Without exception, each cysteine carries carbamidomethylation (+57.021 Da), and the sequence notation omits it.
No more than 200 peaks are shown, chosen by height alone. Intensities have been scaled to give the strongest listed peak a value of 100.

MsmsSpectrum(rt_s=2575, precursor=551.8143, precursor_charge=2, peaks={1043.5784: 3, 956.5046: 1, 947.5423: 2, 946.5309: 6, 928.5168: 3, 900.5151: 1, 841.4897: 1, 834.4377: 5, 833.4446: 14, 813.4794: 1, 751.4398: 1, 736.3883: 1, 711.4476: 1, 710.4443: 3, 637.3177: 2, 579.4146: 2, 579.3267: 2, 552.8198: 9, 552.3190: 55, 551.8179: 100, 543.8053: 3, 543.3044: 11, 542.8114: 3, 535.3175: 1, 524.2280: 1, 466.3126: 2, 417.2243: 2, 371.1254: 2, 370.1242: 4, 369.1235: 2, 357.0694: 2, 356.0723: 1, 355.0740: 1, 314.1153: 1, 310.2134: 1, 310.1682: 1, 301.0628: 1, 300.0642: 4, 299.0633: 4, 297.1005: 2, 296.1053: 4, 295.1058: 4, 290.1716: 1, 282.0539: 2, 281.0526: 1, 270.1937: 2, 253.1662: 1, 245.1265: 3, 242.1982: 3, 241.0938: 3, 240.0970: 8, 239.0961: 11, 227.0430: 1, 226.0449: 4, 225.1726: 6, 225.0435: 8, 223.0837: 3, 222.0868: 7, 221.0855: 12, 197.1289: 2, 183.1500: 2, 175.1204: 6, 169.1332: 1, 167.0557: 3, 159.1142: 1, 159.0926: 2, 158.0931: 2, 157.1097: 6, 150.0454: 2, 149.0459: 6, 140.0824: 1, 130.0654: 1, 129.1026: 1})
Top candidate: RIPVIMMSR (0.99)
Molecular formula: C47H87N15O11S2
Theoretical neutral mass: 1101.6151 Da
Error: -0.9 ppm
Share of listed intensity explained: 64%
Bonds covered: 8 of 8
Precursor neutral mass: 1101.614 Da
Ions assigned: 551.8179 = precursor^2, 552.3190 = precursor^2 iso1, 833.4446 = y7, 543.3044 = precursor-17^2, 552.8198 = precursor^2 iso2, 175.1204 = y1, 946.5309 = y8, 157.1097 = y1-18, 542.8114 = precursor-18^2, 710.4443 = b6, 245.1265 = y2-17, 543.8053 = precursor-17^2 iso1, 928.5168 = b8, 242.1982 = a2, 270.1937 = b2, 417.2243 = y7^2, 637.3177 = y5, 466.3126 = b4, 947.5423 = y8 iso1, 158.0931 = y1-17, 711.4476 = b6 iso1, 900.5151 = a8, 841.4897 = b7, 736.3883 = y6, 310.2134 = IPV internal, 524.2280 = y4, 253.1662 = b2-17

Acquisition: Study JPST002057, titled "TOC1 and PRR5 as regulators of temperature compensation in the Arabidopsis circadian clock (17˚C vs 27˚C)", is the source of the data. The origin of the sample is Arabidopsis thaliana. The proteins underwent trypsin digestion. MS2 spectra: HCD, acquired on Orbitrap Exploris 480.